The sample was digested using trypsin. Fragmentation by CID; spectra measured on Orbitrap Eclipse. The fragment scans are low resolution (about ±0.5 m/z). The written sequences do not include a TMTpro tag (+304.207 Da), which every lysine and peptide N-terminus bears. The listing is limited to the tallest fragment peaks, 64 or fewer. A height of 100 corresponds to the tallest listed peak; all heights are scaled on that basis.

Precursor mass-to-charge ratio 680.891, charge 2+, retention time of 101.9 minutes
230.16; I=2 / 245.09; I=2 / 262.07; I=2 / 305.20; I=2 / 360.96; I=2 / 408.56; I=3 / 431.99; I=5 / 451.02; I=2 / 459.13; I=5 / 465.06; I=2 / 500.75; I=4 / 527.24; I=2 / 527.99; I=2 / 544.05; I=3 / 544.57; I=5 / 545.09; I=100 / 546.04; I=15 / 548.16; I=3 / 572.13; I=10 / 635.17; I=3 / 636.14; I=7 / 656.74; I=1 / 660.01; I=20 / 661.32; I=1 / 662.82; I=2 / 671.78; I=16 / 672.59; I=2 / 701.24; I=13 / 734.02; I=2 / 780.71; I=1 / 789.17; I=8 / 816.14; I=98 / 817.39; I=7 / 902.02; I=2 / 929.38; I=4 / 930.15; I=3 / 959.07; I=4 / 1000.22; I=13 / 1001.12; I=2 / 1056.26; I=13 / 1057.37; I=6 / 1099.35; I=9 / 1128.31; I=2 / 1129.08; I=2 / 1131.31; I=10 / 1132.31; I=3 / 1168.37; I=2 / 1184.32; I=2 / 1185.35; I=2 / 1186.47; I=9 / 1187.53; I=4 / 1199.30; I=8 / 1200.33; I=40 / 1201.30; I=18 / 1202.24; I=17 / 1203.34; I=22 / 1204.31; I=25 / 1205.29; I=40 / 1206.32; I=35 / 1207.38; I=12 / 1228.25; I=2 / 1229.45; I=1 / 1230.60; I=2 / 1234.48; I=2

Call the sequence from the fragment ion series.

With a charge of 2+, the precursor at m/z 680.891 amounts to 1359.767 Da as a neutral molecule.

Reading from the C-terminal end, the y series starts at water plus a proton (19.018):
y? 360.96: +341.94 = a gap consistent with R + W
y? 431.99: +71.03 = A
y? 545.09: +113.10 = L/I
y? 660.01: +114.92 = D
y? 789.17: +129.16 = E
The whole peptide (MH+) lies 571.60 above the last y ion, matching an unresolved gap

b series, N-terminal end first, starting from the mass of a proton (1.007):
b2 459.13: +458.12 = a gap consistent with G + P, after taking off the terminal +304.21
b3 572.13: +113.00 = L/I
b4 701.24: +129.11 = E
b5 816.14: +114.90 = D
b6 929.38: +113.24 = L/I
b7 1000.22: +70.84 = A
b8 1099.35: +99.13 = V
b9 1186.47: +87.12 = S
Beyond the last b ion, up to the whole peptide (MH+, less water): 156.29 = R

The steps fix (458.12 Da)LEDLAVSR, where a mass stands for residues that they leave open. L = Leu or Ile.

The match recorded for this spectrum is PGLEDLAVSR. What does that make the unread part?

458.12 = (tmtpro)-PG (calculated 458.281)
Whole peptide: calculated 1359.768 Da, measured 1359.767.

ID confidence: 0.99
Fragment matches:
| m/z | ion |
|---|---|
| 545.09 | y5 |
| 816.14 | b5 |
| 660.01 | y6 |
| 671.78 | parent-H2O(2+) |
| 546.04 | y5 M+1 |
| 701.24 | b4 |
| 1000.22 | b7 |
| 572.13 | b3 |
| 1186.47 | b9 |
| 1099.35 | b8 |
| 789.17 | y7 |
| 459.13 | b2 |
| 431.99 | y4 |
| 1187.53 | b9 M+1 |
| 929.38 | b6 |
| 544.05 | a3 |
| 1168.37 | b9-H2O |
| 360.96 | y3 |
| 1001.12 | b7 M+1 |
| 527.24 | y5-H2O |